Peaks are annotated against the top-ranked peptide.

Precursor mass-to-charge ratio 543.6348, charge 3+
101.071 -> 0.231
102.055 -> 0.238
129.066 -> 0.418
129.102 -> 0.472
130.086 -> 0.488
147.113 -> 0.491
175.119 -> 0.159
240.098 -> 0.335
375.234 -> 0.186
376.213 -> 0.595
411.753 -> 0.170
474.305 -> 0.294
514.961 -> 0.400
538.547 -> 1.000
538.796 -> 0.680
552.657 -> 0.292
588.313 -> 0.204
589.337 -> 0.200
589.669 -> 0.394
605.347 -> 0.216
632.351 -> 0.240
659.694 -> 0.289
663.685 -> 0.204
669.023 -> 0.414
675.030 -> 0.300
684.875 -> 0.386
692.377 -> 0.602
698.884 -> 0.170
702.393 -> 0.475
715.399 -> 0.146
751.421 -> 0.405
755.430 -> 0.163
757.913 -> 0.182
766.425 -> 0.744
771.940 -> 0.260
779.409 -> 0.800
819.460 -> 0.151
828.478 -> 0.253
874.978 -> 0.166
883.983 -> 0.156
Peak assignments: 175.119 (y1 +R), 375.234 (y3 +SL), 474.305 (y4 +V), 605.347 (y5 +M), 692.377 (y6 +S), 779.409 (y7 +S), 702.393 (y13 2+), 766.425 (y14 2+ +Q), 751.421 (b7), 376.213 (b7 2+), 588.313 (y5-NH3), 757.913 (y14-NH3 2+), 101.071 (Imm-Q)
Assignment: PQGRVVNVSSMVSLR
Posterior probability: 0.99
Elemental formula: C68H121N23O21S | Calculated monoisotopic mass: 1627.8828 Da | Error: -0.1 ppm | Intensity explained: 36% | Source protein: Carbonyl reductase [NADPH] 1 (Cbr1, P48758) | Protein positions: 131-145

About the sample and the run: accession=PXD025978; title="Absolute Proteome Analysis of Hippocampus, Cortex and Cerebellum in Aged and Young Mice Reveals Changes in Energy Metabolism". The origin of the sample is Mus musculus. Enzyme: trypsin. Data were collected with HCD fragmentation on Q Exactive HF.